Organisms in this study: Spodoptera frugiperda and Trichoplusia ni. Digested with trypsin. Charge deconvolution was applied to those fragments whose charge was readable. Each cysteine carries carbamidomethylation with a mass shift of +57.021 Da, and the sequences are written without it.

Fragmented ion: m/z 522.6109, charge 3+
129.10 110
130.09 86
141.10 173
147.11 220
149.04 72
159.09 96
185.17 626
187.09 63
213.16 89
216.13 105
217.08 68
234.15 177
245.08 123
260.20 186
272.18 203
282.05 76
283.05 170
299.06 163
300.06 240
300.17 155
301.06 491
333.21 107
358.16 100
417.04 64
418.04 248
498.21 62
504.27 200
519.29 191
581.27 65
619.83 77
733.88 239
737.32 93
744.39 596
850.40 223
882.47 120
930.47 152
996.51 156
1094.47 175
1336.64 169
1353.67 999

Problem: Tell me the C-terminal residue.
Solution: Lysine, i.e. K.

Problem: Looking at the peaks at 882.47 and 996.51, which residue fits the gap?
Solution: A difference of 114.04 is observed; it matches asparagine (N), residue mass 114.04.

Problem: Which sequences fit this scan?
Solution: VIDELNHQIN[Deamidated]ELK (highly likely)

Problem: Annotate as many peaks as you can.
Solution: y1-H2O (129.10) | y1-NH3 (130.09) | y1 (147.11) | a2 (185.17) | b2 (213.16) | internal DE-CO (217.08) | internal DE (245.08) | y2 (260.20) | y5-H2O 2+ (300.17) | internal IDE (358.16) | y4 (504.27) | y10 2+ (619.83) | y12 2+ (733.88) | y7 (882.47) | y8 (996.51) | y11-NH3 (1336.64) | y11 (1353.67)

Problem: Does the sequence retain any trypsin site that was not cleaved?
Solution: No missed sites.